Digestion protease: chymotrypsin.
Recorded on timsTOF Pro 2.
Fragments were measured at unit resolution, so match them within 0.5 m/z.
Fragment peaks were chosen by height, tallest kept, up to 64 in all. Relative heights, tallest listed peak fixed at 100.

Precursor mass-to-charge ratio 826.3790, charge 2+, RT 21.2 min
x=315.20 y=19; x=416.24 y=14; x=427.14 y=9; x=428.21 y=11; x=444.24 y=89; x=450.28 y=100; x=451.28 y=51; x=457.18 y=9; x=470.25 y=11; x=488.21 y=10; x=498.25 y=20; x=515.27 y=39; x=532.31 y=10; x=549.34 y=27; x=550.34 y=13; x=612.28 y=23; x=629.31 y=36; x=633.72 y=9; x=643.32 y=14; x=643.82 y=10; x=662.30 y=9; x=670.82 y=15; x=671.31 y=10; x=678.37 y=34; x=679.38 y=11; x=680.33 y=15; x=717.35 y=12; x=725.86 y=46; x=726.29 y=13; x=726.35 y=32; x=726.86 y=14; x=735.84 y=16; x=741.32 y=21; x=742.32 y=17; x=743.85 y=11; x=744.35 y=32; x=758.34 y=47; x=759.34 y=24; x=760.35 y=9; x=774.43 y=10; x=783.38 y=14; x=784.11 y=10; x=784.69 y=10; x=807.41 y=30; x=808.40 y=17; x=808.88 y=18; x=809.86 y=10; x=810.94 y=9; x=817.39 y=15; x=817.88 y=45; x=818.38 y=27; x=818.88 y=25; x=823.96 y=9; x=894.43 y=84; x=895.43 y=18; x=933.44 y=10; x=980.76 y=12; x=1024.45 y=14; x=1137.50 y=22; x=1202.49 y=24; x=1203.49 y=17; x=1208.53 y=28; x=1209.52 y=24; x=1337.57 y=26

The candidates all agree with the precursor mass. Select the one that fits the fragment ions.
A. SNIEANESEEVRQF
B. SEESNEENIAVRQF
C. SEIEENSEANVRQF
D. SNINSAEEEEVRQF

The answer is A.

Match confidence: confident
Interpreted peaks: 315.20 b3 | 416.24 a4 | 427.14 b4-NH3 | 444.24 b4 | 450.28 y3 | 498.25 b5-NH3 | 515.27 b5 | 532.31 y4-NH3 | 549.34 y4 | 550.34 y4 13C | 612.28 b6-NH3 | 629.31 b6 | 678.37 y5 | 679.38 y5 13C | 725.86 y12^2+ | 741.32 b7-NH3 | 758.34 b7 | 759.34 b7 13C | 807.41 y6 | 808.40 y6 13C | 894.43 y7 | 895.43 y7 13C | 1137.50 y9 | 1202.49 b11 | 1203.49 b11 13C | 1208.53 y10 | 1209.52 y10 13C | 1337.57 y11